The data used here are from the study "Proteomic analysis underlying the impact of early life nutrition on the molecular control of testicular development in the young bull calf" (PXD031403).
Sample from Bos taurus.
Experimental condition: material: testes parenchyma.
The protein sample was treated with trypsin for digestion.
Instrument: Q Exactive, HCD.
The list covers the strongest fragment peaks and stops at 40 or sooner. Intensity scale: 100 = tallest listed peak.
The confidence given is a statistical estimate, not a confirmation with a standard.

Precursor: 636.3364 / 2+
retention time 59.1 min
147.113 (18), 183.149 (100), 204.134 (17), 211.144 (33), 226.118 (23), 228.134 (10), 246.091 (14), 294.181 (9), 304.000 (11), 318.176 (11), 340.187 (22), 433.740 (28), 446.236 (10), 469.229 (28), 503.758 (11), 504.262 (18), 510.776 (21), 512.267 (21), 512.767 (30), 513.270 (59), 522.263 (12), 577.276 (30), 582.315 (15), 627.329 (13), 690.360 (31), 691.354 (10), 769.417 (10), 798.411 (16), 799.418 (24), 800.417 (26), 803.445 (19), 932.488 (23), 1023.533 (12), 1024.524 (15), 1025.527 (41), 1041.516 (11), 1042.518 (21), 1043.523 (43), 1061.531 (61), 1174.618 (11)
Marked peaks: 147.113 [y1 +K], 204.134 [y2 +G], 318.176 [y3 +N], 446.236 [y4 +Q], 577.276 [y5 +M], 690.360 [y6 +I], 803.445 [y7 +I], 932.488 [y8 +E], 1061.531 [y9 +E], 1174.618 [y10 +I], 211.144 [b2 +PI], 340.187 [b3 +E], 469.229 [b4 +E], 582.315 [b5 +I], 1043.523 [y9-H2O], 522.263 [y9-H2O(2+)], 183.149 [a2], 627.329 [p-H2O(2+)]
Proposed peptide: PIEEIIMQNGK (confidence 0.99)
Elemental formula: C55H94N14O18S
Monoisotopic mass: 1270.6591 Da
Mass error: -0.7 ppm
Share of listed intensity explained: 53%
Observed mass: 1270.658 Da
Order taken from the database: none